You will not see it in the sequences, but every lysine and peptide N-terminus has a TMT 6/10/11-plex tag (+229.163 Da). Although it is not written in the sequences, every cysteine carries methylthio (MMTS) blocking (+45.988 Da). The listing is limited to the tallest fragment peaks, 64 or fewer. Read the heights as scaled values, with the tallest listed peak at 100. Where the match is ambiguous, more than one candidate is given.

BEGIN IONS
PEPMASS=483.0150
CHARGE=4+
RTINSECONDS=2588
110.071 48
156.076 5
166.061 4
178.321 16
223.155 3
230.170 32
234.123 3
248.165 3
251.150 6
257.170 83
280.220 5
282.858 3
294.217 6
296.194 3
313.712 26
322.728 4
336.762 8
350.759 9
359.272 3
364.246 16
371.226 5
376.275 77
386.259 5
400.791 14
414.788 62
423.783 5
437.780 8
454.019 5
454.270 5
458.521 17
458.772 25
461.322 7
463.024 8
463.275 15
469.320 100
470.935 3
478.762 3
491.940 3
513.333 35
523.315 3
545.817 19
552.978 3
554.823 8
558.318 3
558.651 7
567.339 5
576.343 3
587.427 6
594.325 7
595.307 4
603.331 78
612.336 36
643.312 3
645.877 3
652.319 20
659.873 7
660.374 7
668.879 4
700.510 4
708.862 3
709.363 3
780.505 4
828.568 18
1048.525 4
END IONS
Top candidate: KGT[Phospho]FTDDLHK
How sure: near certain
Formula: C75[13C]12H141N17[15N]3O26P | Explained intensity: 56% | Bonds covered: 6 of 9 | Neutral mass: 1928.031 Da
Fragment matches:
110.071,Imm-H
223.155,int. LH-CO
230.170,cleaved tag
251.150,int. LH
257.170,y2^2+
294.217,b1^2+
313.712,y3^2+
322.728,b2^2+
364.246,b3-H3PO4^2+
371.226,y4^2+
376.275,y1
437.780,b4-H3PO4^2+
458.521,precursor-H3PO4^4+
458.772,precursor-H3PO4^4+ isotope
478.762,precursor-NH3^4+
513.333,y2
545.817,b6-H3PO4^2+
587.427,b1
603.331,b7-H3PO4^2+
652.319,b7^2+
659.873,b8-H3PO4^2+
660.374,b8-H3PO4^2+ isotope
708.862,b8^2+
709.363,b8^2+ isotope

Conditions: Taxonomy: Mus musculus. Sample details: strain: C57BL/6J; material: quadriceps muscle; extract: TiO2 phosphopeptide enrichment (acetyl-lysine flow-through); sex: female; mixed groups: young, aged, aged + Corylin, pooled reference. The proteins underwent trypsin digestion. Measurements were performed with Orbitrap Fusion Lumos as the instrument.